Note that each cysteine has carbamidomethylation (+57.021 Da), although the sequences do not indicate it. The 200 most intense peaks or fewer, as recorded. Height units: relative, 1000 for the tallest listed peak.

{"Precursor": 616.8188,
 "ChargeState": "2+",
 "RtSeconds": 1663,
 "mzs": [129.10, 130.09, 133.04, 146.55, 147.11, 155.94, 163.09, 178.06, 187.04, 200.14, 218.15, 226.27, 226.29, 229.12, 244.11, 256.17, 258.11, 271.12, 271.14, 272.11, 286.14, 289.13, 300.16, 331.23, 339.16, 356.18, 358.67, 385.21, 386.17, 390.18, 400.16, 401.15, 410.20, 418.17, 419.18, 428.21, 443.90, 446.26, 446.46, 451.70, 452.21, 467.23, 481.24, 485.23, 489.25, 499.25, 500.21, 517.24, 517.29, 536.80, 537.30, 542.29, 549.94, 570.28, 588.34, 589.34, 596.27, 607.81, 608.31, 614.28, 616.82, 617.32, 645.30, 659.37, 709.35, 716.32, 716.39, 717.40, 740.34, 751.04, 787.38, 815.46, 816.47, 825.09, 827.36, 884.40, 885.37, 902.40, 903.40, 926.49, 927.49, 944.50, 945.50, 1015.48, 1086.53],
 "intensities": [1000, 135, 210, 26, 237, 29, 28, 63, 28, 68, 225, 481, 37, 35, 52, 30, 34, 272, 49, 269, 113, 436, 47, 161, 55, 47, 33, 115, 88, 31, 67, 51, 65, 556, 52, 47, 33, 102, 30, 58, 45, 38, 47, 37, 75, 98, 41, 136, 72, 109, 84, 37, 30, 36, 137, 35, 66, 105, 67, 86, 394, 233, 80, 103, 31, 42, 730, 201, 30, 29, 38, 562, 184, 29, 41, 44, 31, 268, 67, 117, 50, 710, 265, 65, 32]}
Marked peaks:
147.11 → y1 +K
218.15 → y2 +A
331.23 → y3 +I
446.26 → y4 +D
517.29 → y5 +A
588.34 → y6 +A
659.37 → y7 +A
716.39 → y8 +G
815.46 → y9 +V
944.50 → y10 +E
536.80 → y11 2+ +K
289.13 → b2 +CK
418.17 → b3 +E
517.24 → b4 +V
645.30 → b6 +GA
358.67 → b7 2+ +A
787.38 → b8 +A
902.40 → b9 +D
451.70 → b9 2+
1015.48 → b10 +I
1086.53 → b11 +A
129.10 → y1-H2O
130.09 → y1-NH3
200.14 → y2-H2O
926.49 → y10-H2O
271.12 → b2-H2O
272.11 → b2-NH3
400.16 → b3-H2O
401.15 → b3-NH3
500.21 → b4-NH3
884.40 → b9-H2O
885.37 → b9-NH3
133.04 → a1
390.18 → a3
489.25 → a4
607.81 → parent-H2O 2+
616.82 → parent 2+
229.12 → internal-EV
258.11 → internal-AAD
271.14 → internal-GAAA
286.14 → internal-EVG
300.16 → internal-ADI
419.18 → b3 isotope
452.21 → b9 2+ isotope
537.30 → y11 2+ isotope
589.34 → y6 isotope
608.31 → parent-H2O 2+ isotope
617.32 → parent 2+ isotope
717.40 → y8 isotope
816.47 → y9 isotope
903.40 → b9 isotope
927.49 → y10-H2O isotope
945.50 → y10 isotope
Ranking:
- CKEVGAAADIAK: near certain, 99%
Modified residues: only the fixed ones; Theoretical neutral mass: 1231.6231 Da; Precursor error: -0.0 ppm; Bonds covered: 11 of 11; Taxon: Chlamydomonas reinhardtii; Measured neutral mass: 1231.623 Da; Order not fixed by the main ion series: none

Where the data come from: The study's record names Synechocystis sp. PCC 6803 and Chlamydomonas reinhardtii. Sample details: extract: co-immunoprecipitation eluate, in-gel trypsin digest. Enzyme used for proteolysis: trypsin. Method used for fragmentation: HCD.